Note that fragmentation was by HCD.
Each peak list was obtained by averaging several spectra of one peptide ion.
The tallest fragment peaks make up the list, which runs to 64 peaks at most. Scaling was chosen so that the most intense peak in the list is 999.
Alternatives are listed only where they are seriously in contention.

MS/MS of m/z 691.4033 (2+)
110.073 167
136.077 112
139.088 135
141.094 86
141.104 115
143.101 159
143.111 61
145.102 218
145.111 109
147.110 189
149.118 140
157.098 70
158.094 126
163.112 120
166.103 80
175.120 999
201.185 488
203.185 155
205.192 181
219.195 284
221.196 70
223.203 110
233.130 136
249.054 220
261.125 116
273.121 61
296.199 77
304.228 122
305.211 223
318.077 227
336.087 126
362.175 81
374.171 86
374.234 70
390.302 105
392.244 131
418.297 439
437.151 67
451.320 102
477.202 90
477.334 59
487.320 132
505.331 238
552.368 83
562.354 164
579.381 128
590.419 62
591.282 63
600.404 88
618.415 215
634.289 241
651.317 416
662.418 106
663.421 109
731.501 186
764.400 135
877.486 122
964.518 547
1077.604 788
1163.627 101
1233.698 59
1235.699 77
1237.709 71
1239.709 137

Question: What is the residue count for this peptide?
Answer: Residues: 9.

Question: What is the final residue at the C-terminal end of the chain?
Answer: R, arginine.

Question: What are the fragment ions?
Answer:
y1: 175.120
y8: 964.518
b1: 418.297
y5: 651.317
y5-NH3: 634.289
b2: 505.331
intact tag: 305.211
b3: 618.415
b4: 731.501
y6: 764.400
b2-H2O: 487.320
y1-NH3: 158.094
y7: 877.486
imm. Y: 136.077
a1: 390.302
internal PYTD: 477.202
b3-H2O: 600.404
y3-NH3: 374.171
internal PYT: 362.175
a3: 590.419
y2-NH3: 273.121
a2: 477.334

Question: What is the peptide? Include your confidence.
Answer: [iTRAQ8plex]-LSLLPYTDR (prob. 99%)